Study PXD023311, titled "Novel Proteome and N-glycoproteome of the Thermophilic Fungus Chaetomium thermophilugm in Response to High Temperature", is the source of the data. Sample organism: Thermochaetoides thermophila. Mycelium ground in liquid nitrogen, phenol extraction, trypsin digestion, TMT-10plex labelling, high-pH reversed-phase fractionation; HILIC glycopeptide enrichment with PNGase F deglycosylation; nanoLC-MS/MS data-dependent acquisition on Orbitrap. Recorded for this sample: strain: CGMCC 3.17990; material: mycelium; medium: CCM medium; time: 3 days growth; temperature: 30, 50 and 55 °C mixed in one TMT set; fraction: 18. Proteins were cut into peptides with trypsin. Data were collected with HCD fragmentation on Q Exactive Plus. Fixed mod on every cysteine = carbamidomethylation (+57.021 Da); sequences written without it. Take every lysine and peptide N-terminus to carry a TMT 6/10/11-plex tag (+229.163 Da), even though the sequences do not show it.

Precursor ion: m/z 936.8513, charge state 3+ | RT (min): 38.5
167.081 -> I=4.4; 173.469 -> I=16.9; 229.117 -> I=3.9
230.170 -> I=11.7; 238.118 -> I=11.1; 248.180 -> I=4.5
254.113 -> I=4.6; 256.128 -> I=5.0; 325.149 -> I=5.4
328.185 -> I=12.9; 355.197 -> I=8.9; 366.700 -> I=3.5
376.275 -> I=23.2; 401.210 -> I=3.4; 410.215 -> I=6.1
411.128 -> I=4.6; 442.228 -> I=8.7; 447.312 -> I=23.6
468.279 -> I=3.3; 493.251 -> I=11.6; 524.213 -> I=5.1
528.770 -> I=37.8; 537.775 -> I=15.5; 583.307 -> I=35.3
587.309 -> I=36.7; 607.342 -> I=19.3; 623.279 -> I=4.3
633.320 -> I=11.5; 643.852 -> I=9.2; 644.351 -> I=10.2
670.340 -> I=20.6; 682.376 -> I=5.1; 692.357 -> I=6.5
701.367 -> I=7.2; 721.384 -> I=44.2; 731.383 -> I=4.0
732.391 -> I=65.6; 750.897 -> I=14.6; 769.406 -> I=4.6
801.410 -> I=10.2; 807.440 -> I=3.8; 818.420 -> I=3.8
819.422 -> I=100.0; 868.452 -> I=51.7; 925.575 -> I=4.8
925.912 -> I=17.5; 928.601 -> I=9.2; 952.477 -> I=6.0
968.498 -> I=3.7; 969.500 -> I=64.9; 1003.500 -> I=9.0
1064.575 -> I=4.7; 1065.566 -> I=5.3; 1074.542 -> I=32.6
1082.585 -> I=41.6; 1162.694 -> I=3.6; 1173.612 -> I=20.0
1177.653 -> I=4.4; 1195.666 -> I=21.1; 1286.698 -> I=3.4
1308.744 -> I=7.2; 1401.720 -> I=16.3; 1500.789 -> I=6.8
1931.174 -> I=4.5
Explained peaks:
376.28 y1
447.31 y2
607.34 y3
721.38 y4
868.45 y5
969.50 y6
1082.59 y7
1195.67 y8
1308.74 y9
633.32 b4
732.39 b5
819.42 b6
1003.50 b8
1074.54 b9
1173.61 b10
1286.70 b11
1401.72 b12
1500.79 b13
952.48 y6-NH3
1064.58 y7-H2O
1065.57 y7-NH3
1177.65 y8-H2O
801.41 b6-H2O
229.12 int LD
238.12 int PSA-H2O
256.13 int PSA
328.19 int VLD
355.20 int PSAV
468.28 int PSAVL
583.31 int PSAVLD
230.17 whole tag
Sequences that fit:
1. SANMVSPSAVLDVLILTFNCAK (99%)
Chemical formula: C119[13C]8H212N28[15N]2O36S2; Bonds covered: 17 of 21; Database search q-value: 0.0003; From protein: Inositol or phosphatidylinositol phosphatase-like protein (CTHT_0007930, G0RZX1); Organism: Chaetomium thermophilum; Measured neutral mass: 2807.532 Da; Residues the ladder does not order: S1-M4, P7-S8